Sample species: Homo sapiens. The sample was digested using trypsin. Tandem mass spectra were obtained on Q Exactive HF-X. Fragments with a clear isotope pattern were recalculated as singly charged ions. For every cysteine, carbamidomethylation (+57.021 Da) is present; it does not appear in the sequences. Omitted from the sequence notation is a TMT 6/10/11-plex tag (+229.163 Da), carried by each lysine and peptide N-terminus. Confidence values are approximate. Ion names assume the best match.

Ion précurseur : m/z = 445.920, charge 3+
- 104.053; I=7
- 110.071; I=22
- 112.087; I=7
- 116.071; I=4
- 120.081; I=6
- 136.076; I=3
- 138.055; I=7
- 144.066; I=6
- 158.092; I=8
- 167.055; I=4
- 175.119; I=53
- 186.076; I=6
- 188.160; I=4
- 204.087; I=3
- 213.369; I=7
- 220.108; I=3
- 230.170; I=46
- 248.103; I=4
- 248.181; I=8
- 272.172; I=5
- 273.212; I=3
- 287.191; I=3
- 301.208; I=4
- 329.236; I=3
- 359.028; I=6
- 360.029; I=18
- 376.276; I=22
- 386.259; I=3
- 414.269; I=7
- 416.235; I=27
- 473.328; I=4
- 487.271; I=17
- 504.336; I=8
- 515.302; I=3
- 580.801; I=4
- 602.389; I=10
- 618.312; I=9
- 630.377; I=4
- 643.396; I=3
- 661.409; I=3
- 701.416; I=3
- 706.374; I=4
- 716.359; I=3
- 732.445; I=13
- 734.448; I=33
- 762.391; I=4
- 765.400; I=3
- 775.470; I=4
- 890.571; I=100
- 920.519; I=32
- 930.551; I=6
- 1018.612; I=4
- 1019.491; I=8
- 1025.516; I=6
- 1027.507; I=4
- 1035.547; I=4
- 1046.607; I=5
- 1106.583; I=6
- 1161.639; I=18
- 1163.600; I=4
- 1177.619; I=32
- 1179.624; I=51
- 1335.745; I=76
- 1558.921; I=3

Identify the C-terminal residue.
Arginine (R).

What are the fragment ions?
1335.745 precursor
175.119 y1
230.170 tag ion
920.519 y6
416.235 b2
1161.639 b7
487.271 b3
618.312 b4
158.092 y1-NH3
104.053 Imm-M
112.087 Imm-R-NH3
1046.607 b6
1018.612 a6
1035.547 y7
630.377 y3-NH3
301.208 b1
273.212 a1
701.416 y4-NH3

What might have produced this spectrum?
ADAMAKDR 99%

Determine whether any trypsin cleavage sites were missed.
n = 1; after K6.

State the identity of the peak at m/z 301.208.
The annotation at m/z 301.208 is b1, which stands for the first residue (A), charge 1+.

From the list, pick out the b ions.
b1, b2, b3, b4, b6 and b7.